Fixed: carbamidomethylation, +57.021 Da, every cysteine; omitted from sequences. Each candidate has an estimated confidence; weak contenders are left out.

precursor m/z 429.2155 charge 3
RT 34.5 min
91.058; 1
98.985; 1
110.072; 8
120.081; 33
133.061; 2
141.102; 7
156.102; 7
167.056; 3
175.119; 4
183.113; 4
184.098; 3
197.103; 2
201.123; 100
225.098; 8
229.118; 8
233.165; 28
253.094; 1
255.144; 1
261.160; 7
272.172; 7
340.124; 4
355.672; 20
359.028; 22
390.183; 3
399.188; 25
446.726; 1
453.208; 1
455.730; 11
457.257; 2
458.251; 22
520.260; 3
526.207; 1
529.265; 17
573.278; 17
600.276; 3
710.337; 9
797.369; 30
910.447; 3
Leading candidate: DIFLSHDWPR
Match probability: 99%
Runners-up: none in contention
Modifications: none
Molecular formula: C60H84N16O16
Protein: Lariat debranching enzyme (DBR1, Q9UK59)
Identified fragments:
91.058; 1 <?>
98.985; 1 <?>
110.072; 8 <imm H>
120.081; 33 <imm F>
133.061; 2 <?>
141.102; 7 <?>
156.102; 7 <?>
167.056; 3 <?>
175.119; 4 <y1>
183.113; 4 <?>
184.098; 3 <?>
197.103; 2 <int. SH-CO>
201.123; 100 <a2>
225.098; 8 <int. SH>
229.118; 8 <b2>
233.165; 28 <int. IF-CO>
253.094; 1 <int. HD>
255.144; 1 <y2-NH3>
261.160; 7 <int. IF>
272.172; 7 <y2>
340.124; 4 <int. SHD>
355.672; 20 <y5 2+>
359.028; 22 <?>
390.183; 3 <y6-H2O 2+>
399.188; 25 <y6 2+>
446.726; 1 <y7-H2O 2+>
453.208; 1 <int. LSHD>
455.730; 11 <y7 2+>
457.257; 2 <?>
458.251; 22 <y3>
520.260; 3 <y8-H2O 2+>
526.207; 1 <int. SHDW>
529.265; 17 <y8 2+>
573.278; 17 <y4>
600.276; 3 <?>
710.337; 9 <y5>
797.369; 30 <y6>
910.447; 3 <y7>

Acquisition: Source organism: Homo sapiens. Sample conditions: run type: fraction series; strain: Hep3B; material: cells; health: hepatocellular carcinoma; method: Q Exactive, data-dependent LC-MS/MS; fraction: fraction 8. Fragmentation = HCD.